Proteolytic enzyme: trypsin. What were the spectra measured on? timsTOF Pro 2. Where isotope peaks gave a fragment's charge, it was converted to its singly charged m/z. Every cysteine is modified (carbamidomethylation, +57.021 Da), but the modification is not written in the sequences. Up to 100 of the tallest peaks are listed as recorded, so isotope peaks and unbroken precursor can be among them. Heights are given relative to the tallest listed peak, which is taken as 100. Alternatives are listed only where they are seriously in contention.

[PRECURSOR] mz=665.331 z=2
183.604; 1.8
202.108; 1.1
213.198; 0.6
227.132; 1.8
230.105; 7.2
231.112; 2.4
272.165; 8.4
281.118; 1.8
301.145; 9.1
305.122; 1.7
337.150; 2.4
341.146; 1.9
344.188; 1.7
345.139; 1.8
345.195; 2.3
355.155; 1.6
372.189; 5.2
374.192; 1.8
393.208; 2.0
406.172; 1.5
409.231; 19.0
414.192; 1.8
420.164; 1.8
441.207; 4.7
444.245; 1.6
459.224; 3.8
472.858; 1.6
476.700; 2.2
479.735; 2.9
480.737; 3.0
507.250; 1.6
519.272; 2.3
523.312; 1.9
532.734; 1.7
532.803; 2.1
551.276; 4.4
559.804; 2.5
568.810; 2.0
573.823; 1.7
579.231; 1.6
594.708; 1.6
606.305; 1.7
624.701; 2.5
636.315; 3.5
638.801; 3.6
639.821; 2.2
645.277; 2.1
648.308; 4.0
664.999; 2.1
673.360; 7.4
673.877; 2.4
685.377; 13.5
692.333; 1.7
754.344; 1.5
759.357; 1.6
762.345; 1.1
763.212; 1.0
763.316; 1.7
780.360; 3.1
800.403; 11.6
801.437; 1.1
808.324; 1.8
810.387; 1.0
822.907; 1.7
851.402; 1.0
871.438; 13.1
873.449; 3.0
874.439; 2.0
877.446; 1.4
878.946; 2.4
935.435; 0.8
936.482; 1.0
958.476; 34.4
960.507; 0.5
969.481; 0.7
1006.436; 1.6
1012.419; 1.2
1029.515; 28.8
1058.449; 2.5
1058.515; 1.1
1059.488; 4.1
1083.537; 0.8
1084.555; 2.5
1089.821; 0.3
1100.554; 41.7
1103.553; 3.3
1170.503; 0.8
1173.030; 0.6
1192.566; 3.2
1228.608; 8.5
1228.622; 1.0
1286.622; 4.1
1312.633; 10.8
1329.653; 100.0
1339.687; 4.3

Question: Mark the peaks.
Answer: y3 +HPR = 409.231; y5 +YL = 685.377; y6 +D = 800.403; y7 +A = 871.438; y8 +S = 958.476; y8(2+) = 479.735; y9 +A = 1029.515; y10 +A = 1100.554; y11 +Q = 1228.608; b3 +TQA = 301.145; b4 +A = 372.189; b5 +S = 459.224; b7 +AD = 645.277; y10-17 = 1083.537; y11-17(2+) = 606.305; b4-17 = 355.155; b5-18 = 441.207; precursor = 1329.653; internal ASAD = 345.139

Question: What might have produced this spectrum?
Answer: TQAASADYLHPR - 99%

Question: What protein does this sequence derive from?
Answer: Eukaryotic translation initiation factor 4E transporter (Eif4enif1, Q9EST3), residues 572 to 583.

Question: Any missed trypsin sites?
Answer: There are none.

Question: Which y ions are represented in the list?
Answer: y3, y5, y6, y7, y8, y9, y10 and y11.